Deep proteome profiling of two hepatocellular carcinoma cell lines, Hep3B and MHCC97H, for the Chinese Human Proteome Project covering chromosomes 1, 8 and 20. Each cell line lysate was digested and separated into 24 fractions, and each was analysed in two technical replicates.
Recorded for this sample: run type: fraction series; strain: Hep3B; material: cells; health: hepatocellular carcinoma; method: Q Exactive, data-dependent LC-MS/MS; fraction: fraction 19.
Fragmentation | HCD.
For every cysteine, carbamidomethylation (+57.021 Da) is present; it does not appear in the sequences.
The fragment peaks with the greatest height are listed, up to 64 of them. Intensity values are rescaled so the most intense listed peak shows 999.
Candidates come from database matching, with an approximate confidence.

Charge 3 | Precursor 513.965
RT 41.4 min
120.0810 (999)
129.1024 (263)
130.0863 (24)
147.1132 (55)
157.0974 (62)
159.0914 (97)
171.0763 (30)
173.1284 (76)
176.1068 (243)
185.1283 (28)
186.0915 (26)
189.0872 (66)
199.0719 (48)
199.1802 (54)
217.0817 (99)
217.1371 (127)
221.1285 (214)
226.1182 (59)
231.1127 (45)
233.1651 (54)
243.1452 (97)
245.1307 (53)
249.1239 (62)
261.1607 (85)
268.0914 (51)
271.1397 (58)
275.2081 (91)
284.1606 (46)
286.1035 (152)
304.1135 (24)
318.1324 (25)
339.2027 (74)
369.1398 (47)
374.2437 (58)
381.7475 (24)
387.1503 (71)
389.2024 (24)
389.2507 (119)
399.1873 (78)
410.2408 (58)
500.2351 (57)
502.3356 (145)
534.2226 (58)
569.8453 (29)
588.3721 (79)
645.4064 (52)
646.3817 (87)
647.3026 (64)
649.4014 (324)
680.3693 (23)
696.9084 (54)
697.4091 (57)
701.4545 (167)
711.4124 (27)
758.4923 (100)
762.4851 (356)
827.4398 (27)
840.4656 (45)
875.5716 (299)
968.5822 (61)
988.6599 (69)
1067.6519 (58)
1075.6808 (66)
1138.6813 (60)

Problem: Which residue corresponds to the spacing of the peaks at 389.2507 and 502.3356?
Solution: Gap of 113.0849 observed, consistent with residue mass 113.0841 for leucine or isoleucine (L/I).

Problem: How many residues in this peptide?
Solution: Length: 13 residues.

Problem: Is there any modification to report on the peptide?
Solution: None.

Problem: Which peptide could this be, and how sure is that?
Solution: FTDTSIILFLNKK (0.99)

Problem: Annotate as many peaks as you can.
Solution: F immonium = 120.0810, y1-H2O = 129.1024, y1-NH3 = 130.0863, y1 = 147.1132, internal TS-H2O = 171.0763, internal TS = 189.0872, internal TD-H2O = 199.0719, internal TD = 217.0817, a2 = 221.1285, b2-H2O = 231.1127, internal LF-CO = 233.1651, internal NK = 243.1452, b2 = 249.1239, internal LF = 261.1607, y2 = 275.2081, internal DTS-H2O = 286.1035, internal DTS = 304.1135, internal TDT = 318.1324, internal ILF = 374.2437, y6++ = 381.7475, y3 = 389.2507, y4 = 502.3356, b5-H2O = 534.2226, y11++ = 646.3817, b6-H2O = 647.3026, y5 = 649.4014, y12++ = 696.9084, y12++ iso1 = 697.4091, y6 = 762.4851, y7 = 875.5716, y8 = 988.6599, y9 = 1075.6808